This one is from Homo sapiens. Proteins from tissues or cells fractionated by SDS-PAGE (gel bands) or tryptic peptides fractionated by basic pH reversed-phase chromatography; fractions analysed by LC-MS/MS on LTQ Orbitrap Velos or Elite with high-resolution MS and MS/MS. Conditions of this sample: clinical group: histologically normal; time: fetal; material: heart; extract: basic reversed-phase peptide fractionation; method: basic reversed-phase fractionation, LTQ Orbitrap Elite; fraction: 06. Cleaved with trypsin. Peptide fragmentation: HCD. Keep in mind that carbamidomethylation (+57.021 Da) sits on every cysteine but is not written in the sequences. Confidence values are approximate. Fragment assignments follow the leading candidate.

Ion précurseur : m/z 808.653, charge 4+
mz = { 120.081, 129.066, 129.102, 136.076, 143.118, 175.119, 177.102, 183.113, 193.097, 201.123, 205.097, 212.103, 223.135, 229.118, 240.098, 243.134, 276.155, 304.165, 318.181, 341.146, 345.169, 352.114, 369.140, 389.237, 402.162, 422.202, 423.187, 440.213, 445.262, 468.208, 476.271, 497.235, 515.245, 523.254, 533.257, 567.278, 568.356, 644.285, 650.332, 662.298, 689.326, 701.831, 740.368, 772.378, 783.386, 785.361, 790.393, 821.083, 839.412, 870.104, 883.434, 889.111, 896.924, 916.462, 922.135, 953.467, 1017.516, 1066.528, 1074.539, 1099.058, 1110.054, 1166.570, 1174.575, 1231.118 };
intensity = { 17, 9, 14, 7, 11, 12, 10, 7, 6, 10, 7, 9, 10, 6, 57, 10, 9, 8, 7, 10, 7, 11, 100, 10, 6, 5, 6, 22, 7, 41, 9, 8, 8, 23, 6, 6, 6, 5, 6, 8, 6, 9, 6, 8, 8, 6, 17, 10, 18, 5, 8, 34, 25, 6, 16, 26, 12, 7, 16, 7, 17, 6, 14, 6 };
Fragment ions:
y(1) +R	175.119
y(3) +NR	445.262
y(3)++	223.135
y(5) +ED	689.326
y(5)++	345.169
y(9)++	523.254
y(12)++ +ELD	701.831
y(14)++ +FK	839.412
y(15)++ +D	896.924
y(16)++ +I	953.467
y(17)++ +K	1017.516
y(18)++ +N	1074.539
y(19)++ +A	1110.054
y(19)+++	740.368
y(20)++ +E	1174.575
y(20)+++	783.386
y(21)++ +L	1231.118
y(21)+++	821.083
y(22)+++ +F	870.104
y(23)+++ +G	889.111
y(24)+++ +V	922.135
b(2) +(pyro)-QQ	240.098
b(3) +E	369.140
b(4) +V	468.208
b(5) +V	567.278
b(3)-NH3	352.114
b(10)-H2O	1066.528
a(2)	212.103
a(3)	341.146
a(4)	440.213
internal AG	129.066
internal GF-CO	177.102
internal EV-CO	201.123
internal GF	205.097
internal EV	229.118
internal LE	243.134
internal VGF	304.165
internal GFL	318.181
imm(F)	120.081
First choice: (pyro)-QQEVVGFLEANKIDFKELDIAGDEDNRR 99%
Formula: C140H219N39O49 | Calculated mass: 3230.5844 Da | Share of listed intensity explained: 76% | Protein: SH3 domain-binding glutamic acid-rich protein (SH3BGR, P55822) | Residues: 83-110 | Protein's organism: Homo sapiens | Measured neutral mass: 3230.583 Da